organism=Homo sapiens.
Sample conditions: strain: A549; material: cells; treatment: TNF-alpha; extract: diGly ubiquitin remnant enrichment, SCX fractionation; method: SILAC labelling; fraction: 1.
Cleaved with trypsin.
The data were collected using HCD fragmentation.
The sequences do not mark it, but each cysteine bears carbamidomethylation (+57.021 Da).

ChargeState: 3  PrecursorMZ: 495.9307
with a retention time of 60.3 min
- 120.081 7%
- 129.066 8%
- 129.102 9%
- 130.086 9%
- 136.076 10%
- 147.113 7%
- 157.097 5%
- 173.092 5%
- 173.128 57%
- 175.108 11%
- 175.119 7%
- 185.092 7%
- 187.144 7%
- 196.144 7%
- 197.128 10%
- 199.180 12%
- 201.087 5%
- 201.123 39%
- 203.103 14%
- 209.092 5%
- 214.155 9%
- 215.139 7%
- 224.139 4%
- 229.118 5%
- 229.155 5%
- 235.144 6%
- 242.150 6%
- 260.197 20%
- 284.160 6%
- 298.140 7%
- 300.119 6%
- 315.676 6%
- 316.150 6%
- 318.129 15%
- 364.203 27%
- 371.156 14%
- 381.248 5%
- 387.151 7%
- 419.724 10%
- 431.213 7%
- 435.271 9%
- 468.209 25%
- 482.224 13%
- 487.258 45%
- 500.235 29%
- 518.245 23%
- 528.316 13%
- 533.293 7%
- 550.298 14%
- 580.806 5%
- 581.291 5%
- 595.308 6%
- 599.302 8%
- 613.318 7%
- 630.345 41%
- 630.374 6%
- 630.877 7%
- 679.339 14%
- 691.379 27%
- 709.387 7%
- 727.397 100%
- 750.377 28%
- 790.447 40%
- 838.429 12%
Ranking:
#1 TTDLSIQPPSADLK | 0.99
PTMs: none; Formula: C64H108N16O24; Precursor mass error: -1.3 ppm; Share of listed intensity explained: 46%; Taxon: Homo sapiens; Measured neutral mass: 1484.770 Da; Residues whose order the peaks leave open: I6-Q7, S10-D12
Explained peaks: 147.11 y1 +K; 260.20 y2 +L; 533.29 y5 +SAD; 630.35 y6 +P; 315.68 y6^2; 727.40 y7 +P; 364.20 y7^2; 203.10 b2 +TT; 318.13 b3 +D; 431.21 b4 +L; 518.25 b5 +S; 129.10 y1-H2O; 130.09 y1-NH3; 709.39 y7-H2O; 185.09 b2-H2O; 300.12 b3-H2O; 500.24 b5-H2O; 613.32 b6-H2O; 838.43 b8-H2O; 175.11 a2; 298.14 int. DLS-H2O; 316.15 int. DLS; 371.16 int. PSAD; 468.21 int. PPSAD; 581.29 int. PPSADL